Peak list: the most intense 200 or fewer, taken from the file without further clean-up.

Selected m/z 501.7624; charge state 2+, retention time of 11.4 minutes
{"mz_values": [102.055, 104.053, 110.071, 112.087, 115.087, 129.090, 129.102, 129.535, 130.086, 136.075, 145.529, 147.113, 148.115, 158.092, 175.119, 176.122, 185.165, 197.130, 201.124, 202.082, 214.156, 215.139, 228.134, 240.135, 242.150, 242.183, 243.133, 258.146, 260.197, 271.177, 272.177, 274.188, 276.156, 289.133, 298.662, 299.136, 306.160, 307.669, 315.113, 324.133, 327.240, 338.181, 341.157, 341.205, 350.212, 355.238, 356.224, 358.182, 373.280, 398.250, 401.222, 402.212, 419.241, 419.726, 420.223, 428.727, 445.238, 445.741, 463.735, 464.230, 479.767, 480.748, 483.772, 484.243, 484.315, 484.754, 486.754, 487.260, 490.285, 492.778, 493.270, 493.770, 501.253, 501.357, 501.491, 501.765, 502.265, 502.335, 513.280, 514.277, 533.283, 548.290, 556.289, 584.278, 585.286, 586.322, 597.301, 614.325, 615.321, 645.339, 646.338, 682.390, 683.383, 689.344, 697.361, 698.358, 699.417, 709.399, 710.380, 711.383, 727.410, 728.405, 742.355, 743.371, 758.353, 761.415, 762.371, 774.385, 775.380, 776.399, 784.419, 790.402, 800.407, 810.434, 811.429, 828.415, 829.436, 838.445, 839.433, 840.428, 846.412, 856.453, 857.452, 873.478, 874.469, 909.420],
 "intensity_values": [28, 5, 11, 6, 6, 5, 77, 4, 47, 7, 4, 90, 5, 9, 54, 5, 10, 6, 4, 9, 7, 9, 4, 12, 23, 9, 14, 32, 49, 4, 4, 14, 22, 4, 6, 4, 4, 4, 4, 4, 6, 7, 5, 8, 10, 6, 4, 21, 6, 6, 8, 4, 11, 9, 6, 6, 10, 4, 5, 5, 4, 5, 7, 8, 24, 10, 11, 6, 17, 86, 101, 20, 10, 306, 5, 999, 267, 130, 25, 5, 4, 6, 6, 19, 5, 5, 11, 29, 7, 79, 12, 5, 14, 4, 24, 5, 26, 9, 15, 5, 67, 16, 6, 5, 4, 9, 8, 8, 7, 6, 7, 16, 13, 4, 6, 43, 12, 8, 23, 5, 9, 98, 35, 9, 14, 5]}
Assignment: SNRPELMR, 0.99
Modifications: none
Calculated monoisotopic mass: 1001.5076 Da
Mass error: +2.6 ppm
Organism: Cellulophaga lytica
Marked peaks: 645.339: y5, 175.119: y1, 102.055: E immonium, 697.361: b6, 358.182: b3, 584.278: b5, 646.338: y5 13C, 419.241: y3, 202.082: b2, 158.092: y1-17, 401.222: y6^2+, 784.419: y6-17, 112.087: R-17 immonium, 548.290: y4, 585.286: b5 13C, 104.053: M immonium, 341.157: b3-17, 176.122: y1 13C, 698.358: b6 13C, 306.160: y2, 289.133: y2-17, 402.212: y3-17
Probable co-eluting peptide: QLRDTLEK (2+), giving 147.113: y1, 242.150: b2, 276.156: y2, 398.250: b3, 490.285: y4, 513.280: b4, 614.325: b5, 727.410: b6, 761.415: y6, 856.453: b7

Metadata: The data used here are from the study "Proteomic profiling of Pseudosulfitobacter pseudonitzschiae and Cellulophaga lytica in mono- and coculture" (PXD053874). The study covers Cellulophaga lytica and Pseudosulfitobacter pseudonitzschiae. Conditions of this sample: material: cells from agar colonies; medium: RMAR agar (1.2% agar). Digestion was done with trypsin. MS2 spectra: HCD, acquired on Orbitrap Exploris 480.